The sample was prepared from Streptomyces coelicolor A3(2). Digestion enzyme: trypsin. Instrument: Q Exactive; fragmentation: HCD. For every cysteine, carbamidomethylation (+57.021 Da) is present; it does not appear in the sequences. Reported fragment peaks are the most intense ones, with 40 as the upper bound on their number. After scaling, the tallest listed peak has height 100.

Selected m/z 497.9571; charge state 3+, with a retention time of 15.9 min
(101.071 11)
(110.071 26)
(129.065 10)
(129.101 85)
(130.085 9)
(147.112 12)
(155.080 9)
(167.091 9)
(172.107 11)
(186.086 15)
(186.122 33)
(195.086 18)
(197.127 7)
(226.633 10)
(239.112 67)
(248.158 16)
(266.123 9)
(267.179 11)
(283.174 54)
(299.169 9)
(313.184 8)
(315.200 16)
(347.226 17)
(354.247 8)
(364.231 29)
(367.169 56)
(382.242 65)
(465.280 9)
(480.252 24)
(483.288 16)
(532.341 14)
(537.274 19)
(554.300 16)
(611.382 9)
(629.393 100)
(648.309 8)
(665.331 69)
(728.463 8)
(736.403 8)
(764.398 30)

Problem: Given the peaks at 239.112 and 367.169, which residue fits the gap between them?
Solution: A residue mass of 128.059, that of glutamine (Q), matches the observed gap of 128.057.

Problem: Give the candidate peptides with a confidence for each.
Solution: THQIGQVVPGKVTK, probability 0.99

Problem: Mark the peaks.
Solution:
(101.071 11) imm(Q)
(110.071 26) imm(H)
(129.065 10) ?
(129.101 85) y1-H2O
(130.085 9) y1-NH3
(147.112 12) y1
(155.080 9) int. PG
(167.091 9) ?
(172.107 11) ?
(186.086 15) int. GQ
(186.122 33) int. GK
(195.086 18) ?
(197.127 7) int. VP
(226.633 10) ?
(239.112 67) b2
(248.158 16) y2
(266.123 9) int. HQ
(267.179 11) ?
(283.174 54) int. PGK
(299.169 9) int. QIG
(313.184 8) ?
(315.200 16) y6++
(347.226 17) y3
(354.247 8) ?
(364.231 29) ?
(367.169 56) b3
(382.242 65) int. VPGK
(465.280 9) ?
(480.252 24) b4
(483.288 16) int. PGKVT
(532.341 14) y5
(537.274 19) b5
(554.300 16) ?
(611.382 9) y6-H2O
(629.393 100) y6
(648.309 8) b6-NH3
(665.331 69) b6
(728.463 8) y7
(736.403 8) a7
(764.398 30) b7

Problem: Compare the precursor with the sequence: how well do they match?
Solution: The m/z calculates to 497.9596, so the error is -5.0 ppm.

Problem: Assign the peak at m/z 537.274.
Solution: mz=537.274; ion=b5; description=the first 5 residues (THQIG), charge 1+

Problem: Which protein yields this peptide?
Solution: Small ribosomal subunit protein bS1 (rpsA, Q9S2K5), residues 293 to 306.